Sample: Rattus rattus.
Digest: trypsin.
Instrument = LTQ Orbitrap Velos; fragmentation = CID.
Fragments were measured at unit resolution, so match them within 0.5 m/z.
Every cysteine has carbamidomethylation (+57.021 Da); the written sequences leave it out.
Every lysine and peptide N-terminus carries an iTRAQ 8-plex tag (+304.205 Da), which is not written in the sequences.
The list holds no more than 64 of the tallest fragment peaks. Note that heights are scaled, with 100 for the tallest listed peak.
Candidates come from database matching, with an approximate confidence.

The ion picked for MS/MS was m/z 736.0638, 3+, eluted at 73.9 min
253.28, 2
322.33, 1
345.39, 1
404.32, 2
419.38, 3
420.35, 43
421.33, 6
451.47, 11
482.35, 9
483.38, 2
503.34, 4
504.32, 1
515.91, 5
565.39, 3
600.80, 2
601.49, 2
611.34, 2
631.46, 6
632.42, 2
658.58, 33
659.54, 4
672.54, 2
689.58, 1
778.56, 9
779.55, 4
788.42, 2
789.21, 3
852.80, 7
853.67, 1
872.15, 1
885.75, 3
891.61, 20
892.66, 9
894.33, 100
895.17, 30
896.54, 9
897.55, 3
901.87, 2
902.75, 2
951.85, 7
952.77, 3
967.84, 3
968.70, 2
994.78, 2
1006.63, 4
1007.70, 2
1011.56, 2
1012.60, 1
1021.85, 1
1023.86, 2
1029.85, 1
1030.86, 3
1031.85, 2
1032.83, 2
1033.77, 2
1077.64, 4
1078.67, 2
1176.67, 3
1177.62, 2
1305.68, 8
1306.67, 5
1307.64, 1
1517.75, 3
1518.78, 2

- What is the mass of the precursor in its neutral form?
  Multiplying (m/z − 1.00728) by 3 gives a neutral mass of 2205.170 Da.

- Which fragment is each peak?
  404.32 y3 | 503.34 y4 | 631.46 y5 | 778.56 y6 | 891.61 y7 | 1006.63 y8 | 1077.64 y9 | 1176.67 y10 | 1305.68 y11 | 1517.75 y13 | 894.33 y15++ | 420.35 b1 | 451.47 b5++ | 515.91 b6++ | 565.39 b7++ | 600.80 b8++ | 658.58 b9++ | 788.42 b11++ | 852.80 b12++ | 672.54 b3-NH3 | 421.33 b1 M+1 | 504.32 y4 M+1 | 632.42 y5 M+1 | 892.66 y7 M+1 | 1007.70 y8 M+1 | 1078.67 y9 M+1 | 1177.62 y10 M+1 | 1306.67 y11 M+1 | 1518.78 y13 M+1

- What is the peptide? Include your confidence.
  DLRPDEVADLFQVTQR, secure, 99%

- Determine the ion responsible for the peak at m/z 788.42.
  The peak at m/z 788.42 comes from b11++, that is, the first 11 residues (DLRPDEVADLF), charge 2+.

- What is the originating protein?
  Bis(5'-adenosyl)-triphosphatase (Fhit, Q9JIX3, Rattus norvegicus), residues 49 to 64.

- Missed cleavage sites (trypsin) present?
  Missed sites: 0.